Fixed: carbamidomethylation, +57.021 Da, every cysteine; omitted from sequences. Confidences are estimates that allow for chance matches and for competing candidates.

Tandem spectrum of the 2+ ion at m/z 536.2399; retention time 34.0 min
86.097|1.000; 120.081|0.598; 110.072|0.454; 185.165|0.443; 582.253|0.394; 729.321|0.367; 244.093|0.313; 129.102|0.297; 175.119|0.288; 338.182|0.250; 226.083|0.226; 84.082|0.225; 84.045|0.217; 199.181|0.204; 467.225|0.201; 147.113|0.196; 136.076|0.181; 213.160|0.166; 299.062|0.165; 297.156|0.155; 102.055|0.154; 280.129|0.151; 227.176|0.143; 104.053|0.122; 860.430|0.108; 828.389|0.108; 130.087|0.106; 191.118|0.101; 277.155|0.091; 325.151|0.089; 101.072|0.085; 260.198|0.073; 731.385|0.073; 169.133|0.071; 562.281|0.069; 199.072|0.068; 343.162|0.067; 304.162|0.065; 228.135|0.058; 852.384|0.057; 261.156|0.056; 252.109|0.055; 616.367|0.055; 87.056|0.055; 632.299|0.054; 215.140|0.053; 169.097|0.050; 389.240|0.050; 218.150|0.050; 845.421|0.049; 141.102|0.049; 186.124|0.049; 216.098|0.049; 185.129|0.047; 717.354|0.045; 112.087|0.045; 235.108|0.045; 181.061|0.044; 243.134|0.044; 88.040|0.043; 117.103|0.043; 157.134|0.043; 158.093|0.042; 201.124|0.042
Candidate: ENVFN[Deamidated]EYR
Chance of being right: 99%
Modified residues: deamidation on N5
Mass error: -1.5 ppm
Backbone bonds with an ion: 6 of 7
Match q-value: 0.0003
Species: Myxococcus xanthus
Order taken from the database: E1-N2
Fragment matches:
120.081	imm. F
582.253	y4
729.321	y5
244.093	b2
175.119	y1
338.182	y2
226.083	b2-H2O
84.045	imm. E-H2O
467.225	y3
136.076	imm. Y
102.055	a1
828.389	y6
325.151	b3-H2O
343.162	b3
87.056	imm. N
216.098	a2
112.087	imm. R-NH3
158.093	y1-NH3

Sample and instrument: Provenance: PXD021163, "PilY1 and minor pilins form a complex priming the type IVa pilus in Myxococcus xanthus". The sample analysed here came from Myxococcus xanthus DK 1622. Sample conditions: strain: DK1622 derivative. The protein sample was treated with trypsin for digestion. Instrument = Q Exactive.